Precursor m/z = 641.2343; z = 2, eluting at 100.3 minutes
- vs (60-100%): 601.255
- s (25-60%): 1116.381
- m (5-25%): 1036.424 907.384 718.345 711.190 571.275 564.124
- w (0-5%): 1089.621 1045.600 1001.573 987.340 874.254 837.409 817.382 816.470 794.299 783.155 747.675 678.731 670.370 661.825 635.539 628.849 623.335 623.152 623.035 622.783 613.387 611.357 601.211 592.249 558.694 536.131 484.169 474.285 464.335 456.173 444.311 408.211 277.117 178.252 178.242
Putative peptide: no peptide assigned

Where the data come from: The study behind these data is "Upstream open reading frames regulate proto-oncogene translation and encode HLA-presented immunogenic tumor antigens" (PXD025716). The material is from Homo sapiens. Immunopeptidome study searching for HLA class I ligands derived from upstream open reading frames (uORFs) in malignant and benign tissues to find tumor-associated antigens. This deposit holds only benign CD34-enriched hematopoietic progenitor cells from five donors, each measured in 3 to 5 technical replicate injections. Recorded for this sample: material: CD34-enriched hematopoietic progenitor cells from mobilized blood; clinical group: benign (no hematological malignancy); extract: HLA class I peptides (W6/32 immunoaffinity); method: nano-LC-MS/MS, Orbitrap Fusion Lumos, CID, positive. Proteolytic digestion was not part of the sample preparation. For these spectra the fragmentation method was CID.